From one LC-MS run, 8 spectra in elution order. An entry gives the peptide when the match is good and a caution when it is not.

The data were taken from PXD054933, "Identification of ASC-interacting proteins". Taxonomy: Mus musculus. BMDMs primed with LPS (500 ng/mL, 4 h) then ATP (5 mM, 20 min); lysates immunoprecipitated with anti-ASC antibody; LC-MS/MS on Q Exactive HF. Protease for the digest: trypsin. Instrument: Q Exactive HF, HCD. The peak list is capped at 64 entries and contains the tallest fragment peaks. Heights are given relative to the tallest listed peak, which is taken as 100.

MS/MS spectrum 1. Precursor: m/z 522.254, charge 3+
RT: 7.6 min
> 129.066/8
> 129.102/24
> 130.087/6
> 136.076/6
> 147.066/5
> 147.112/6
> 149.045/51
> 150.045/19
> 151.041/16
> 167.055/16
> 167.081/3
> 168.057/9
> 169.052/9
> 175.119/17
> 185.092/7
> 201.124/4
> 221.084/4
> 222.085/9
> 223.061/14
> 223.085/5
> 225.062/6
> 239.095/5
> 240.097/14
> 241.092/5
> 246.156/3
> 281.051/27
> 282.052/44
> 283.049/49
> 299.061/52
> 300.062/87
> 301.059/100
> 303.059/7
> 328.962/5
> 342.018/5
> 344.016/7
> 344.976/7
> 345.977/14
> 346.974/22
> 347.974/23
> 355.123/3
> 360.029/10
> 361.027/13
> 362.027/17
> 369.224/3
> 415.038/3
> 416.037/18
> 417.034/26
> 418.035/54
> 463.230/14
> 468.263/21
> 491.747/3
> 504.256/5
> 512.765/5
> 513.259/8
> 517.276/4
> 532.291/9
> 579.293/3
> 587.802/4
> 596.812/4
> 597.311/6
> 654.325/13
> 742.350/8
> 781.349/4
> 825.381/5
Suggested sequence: EQDEQGPQQRPPR (prob. 0.90)
Chemical formula: C63H101N23O24; Theoretical neutral mass: 1563.7390 Da; Explained intensity: 9%; Protein match: Protein unc-93 homolog B1 (Unc93b1, Q8VCW4); Observed mass: 1563.740 Da; Order taken from the database: E1-Q2, G6-R10
Ions assigned: 175.119 -> y1, 240.097 -> b2-H2O, 355.123 -> b3-H2O, 369.224 -> y3, 468.263 -> y8(2+), 532.291 -> y9(2+), 587.802 -> y10-H2O(2+), 596.812 -> y10(2+), 654.325 -> y11(2+)

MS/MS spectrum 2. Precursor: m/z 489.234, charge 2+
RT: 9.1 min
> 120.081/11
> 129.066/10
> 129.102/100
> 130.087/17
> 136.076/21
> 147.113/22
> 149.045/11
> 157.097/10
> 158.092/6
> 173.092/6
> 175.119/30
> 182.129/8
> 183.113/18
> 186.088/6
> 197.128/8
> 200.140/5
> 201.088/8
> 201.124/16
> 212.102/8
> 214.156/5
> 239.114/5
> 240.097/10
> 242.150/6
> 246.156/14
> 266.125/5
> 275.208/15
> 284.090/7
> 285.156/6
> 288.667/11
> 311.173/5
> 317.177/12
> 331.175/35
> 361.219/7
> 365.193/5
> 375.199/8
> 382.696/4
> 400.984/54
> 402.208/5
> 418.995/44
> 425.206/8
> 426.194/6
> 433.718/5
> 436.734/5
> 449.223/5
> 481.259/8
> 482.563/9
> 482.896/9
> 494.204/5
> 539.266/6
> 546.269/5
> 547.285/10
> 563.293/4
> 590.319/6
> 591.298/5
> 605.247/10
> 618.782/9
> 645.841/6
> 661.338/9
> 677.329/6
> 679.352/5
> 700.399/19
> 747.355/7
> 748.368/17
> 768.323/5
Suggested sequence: unassigned
Observed mass: 976.453 Da

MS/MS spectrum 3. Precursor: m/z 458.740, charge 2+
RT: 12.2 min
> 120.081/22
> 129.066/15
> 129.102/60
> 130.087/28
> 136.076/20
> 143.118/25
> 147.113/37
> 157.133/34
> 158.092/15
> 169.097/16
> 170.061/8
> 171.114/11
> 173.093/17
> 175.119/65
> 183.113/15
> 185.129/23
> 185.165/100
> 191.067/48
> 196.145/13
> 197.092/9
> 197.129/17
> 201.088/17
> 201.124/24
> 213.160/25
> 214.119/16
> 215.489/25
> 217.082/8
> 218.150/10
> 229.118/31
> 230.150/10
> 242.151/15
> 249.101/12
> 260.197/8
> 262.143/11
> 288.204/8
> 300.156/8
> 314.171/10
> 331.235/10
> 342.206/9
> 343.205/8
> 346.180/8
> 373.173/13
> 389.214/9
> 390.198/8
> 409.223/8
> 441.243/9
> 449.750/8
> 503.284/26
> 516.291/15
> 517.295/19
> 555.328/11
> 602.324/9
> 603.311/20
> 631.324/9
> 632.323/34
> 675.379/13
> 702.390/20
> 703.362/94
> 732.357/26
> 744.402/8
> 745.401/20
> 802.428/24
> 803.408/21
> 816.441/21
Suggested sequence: NVALQEDK (prob. 0.80); alternatively other (prob. 0.20)
Observed mass: 915.465 Da
Ions assigned: 129.102 -> y1-H2O, 130.087 -> y1-NH3, 147.113 -> y1, 197.092 -> b2-NH3, 214.119 -> b2, 262.143 -> y2, 373.173 -> y3-H2O, 632.323 -> y5, 703.362 -> y6, 802.428 -> y7

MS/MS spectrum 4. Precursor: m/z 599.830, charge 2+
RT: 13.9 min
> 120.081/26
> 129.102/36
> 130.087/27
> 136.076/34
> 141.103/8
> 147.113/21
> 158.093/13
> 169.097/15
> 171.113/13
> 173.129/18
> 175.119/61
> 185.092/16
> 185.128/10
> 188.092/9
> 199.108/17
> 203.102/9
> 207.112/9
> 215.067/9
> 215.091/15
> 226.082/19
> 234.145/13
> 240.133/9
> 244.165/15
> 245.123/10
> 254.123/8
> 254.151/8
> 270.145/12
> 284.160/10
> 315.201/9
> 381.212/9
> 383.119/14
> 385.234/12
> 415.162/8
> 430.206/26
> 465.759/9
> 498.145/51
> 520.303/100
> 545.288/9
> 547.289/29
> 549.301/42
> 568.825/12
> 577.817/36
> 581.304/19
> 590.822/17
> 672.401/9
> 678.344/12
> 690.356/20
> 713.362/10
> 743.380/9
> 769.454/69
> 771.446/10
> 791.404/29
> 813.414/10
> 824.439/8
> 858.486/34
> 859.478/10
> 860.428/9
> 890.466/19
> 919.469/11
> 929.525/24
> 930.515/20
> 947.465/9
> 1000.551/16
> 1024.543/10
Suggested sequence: TPAASAVNLAGAR (prob. 0.75); alternatively other (prob. 0.25)
Observed mass: 1197.645 Da
Ions assigned: 158.093 -> y1-NH3, 171.113 -> a2, 175.119 -> y1, 199.108 -> b2, 240.133 -> internal PAA, 270.145 -> b3, 549.301 -> y12(2+), 590.822 -> precursor-H2O(2+), 771.446 -> y8, 858.486 -> y9, 929.525 -> y10, 1000.551 -> y11, 1024.543 -> b12

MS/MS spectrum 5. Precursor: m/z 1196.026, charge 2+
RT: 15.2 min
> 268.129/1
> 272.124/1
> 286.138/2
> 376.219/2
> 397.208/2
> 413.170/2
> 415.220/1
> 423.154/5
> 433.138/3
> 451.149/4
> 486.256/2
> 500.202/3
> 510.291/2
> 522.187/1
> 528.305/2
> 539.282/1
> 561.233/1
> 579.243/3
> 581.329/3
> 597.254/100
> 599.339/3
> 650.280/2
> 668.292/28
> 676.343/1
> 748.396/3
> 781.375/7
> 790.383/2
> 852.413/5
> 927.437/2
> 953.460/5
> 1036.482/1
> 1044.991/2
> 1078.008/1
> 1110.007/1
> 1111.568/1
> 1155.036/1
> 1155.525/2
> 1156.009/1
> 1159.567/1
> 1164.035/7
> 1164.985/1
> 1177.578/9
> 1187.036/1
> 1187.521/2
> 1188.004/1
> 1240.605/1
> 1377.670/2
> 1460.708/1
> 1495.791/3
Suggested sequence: GDVFTC[+58.0055]SVM[+15.9949]HEALHNHYTQK (prob. 0.90)
Observed mass: 2390.037 Da
Ions assigned: 272.124 -> b3, 376.219 -> y3, 539.282 -> y4, 676.343 -> y5, 790.383 -> y6, 927.437 -> y7, 1078.008 -> y18-CH4SO(2+), 1110.007 -> y18(2+), 1111.568 -> y9, 1164.035 -> precursor-CH4SO(2+), 1187.036 -> precursor-H2O(2+), 1187.521 -> precursor-NH3(2+), 1240.605 -> y10, 1377.670 -> y11, 1460.708 -> y12-CH4SO

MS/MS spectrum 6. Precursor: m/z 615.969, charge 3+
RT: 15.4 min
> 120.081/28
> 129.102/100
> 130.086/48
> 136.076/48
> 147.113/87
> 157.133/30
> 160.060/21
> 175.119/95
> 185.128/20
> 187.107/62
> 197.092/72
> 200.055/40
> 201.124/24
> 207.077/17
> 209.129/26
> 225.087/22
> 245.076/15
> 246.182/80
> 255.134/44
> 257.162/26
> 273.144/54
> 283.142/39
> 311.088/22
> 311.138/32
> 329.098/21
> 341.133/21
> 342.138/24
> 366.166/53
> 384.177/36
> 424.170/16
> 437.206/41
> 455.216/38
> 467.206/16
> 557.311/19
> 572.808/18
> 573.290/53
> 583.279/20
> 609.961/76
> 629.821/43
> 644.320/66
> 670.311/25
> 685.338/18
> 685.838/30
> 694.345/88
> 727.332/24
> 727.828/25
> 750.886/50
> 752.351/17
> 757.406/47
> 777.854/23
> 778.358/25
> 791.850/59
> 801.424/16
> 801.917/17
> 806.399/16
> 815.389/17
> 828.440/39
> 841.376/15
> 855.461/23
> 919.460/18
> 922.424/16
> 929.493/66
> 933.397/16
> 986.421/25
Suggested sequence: unknown
Observed mass: 1844.885 Da

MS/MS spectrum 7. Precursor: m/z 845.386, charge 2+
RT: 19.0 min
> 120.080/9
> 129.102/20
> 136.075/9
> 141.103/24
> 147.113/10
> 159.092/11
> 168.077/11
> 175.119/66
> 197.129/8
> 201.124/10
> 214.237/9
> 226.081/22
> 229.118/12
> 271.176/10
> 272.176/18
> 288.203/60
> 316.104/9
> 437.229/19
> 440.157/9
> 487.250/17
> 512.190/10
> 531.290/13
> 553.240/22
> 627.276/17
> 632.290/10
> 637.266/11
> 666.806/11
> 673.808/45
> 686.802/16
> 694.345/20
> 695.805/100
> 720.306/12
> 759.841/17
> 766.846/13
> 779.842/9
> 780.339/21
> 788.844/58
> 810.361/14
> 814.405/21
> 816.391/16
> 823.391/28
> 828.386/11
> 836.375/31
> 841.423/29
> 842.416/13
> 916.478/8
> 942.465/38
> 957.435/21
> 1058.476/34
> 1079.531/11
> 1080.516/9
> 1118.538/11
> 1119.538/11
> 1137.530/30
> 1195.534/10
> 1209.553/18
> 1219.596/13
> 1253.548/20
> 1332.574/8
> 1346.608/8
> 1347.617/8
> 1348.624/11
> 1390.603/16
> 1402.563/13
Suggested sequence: unassigned
Observed mass: 1688.757 Da

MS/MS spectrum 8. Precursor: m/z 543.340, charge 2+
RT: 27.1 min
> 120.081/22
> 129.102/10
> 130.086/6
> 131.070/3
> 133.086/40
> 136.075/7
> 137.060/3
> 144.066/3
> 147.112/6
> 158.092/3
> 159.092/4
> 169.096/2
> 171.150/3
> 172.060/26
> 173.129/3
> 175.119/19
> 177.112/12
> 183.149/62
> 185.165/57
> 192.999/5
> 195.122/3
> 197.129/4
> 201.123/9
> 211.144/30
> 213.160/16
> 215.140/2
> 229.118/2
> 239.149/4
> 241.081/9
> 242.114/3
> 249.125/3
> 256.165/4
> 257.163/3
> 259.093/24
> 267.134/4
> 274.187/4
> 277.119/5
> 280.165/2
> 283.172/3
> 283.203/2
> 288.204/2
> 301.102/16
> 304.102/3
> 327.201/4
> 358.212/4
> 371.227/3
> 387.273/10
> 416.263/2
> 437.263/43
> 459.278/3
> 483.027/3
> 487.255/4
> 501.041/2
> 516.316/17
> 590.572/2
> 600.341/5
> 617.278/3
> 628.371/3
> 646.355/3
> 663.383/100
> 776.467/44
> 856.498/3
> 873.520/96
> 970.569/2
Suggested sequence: unknown
Observed mass: 1084.665 Da